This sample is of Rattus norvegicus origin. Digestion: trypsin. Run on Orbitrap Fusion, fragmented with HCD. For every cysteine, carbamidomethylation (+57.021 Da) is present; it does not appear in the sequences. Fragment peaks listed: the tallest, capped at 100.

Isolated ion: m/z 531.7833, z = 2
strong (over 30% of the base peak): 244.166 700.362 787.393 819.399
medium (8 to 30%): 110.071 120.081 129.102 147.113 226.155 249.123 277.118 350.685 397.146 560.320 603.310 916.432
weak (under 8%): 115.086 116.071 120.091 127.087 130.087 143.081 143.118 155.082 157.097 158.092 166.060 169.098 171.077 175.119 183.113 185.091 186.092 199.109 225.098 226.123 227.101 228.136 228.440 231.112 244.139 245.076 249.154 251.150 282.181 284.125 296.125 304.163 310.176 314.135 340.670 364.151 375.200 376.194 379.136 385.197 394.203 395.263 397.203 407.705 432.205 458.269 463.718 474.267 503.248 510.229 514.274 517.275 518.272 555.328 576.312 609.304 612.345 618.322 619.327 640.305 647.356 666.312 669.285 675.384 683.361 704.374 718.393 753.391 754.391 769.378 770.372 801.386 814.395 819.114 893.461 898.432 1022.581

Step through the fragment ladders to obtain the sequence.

The precursor has m/z 531.7833 and charge 2+, which gives a neutral mass of 1061.552 Da.

y series | from C-terminus | start H2O + H+ (19.018):
y1 147.113: +128.095 = K
y2 244.166: +97.053 = P
y ion 503.248: +259.082 = possibly C(+57.02) + V, or M + Q (order not shown)
y ion 640.305: +137.057 = H
y ion 753.391: +113.086 = L/I
The gap from the last y ion to the whole peptide (MH+) is 309.17, which corresponds to a gap (residues unknown)

b ladder from the N-terminus, baseline proton = 1.007:
b ion 310.176: +309.169 = a gap (residues unknown)
b ion 560.320: +250.144 = possibly H + L/I (order not shown)
b ion 647.356: +87.036 = S
b ion 704.374: +57.018 = G
b ion 819.399: +115.025 = D
Whole peptide (MH+, less water) minus the last b ion: 225.15 = possibly K + P (order not shown)

These steps get as far as [gap 309.169]LHSGDPK, leaving the gaps open. I and L are not distinguished.

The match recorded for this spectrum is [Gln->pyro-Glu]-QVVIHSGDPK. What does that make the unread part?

309.169 = [Gln->pyro-Glu]-QVV (calculated 309.169)
Peptide mass: 1061.551 Da (calculated).

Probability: 99%
Peak assignments:
imm. H 110.071
y1-H2O 129.102
y1-NH3 130.087
y1 147.113
a2 183.113
y2-H2O 226.155
y2 244.166
a3 282.181
b3 310.176
int. HSGD 397.146
y5 503.248
b5 560.320
y6 640.305
b6 647.356
b7 704.374
y7 753.391
b8-H2O 801.386
b8 819.399
Probable co-eluting peptide: FESPEVAER [z=2] - y1 175.119, b2 277.118, y2 304.163, b3 364.151, y3 375.200, y4 474.267, y5 603.310, y6 700.362, y7 787.393, y8 916.432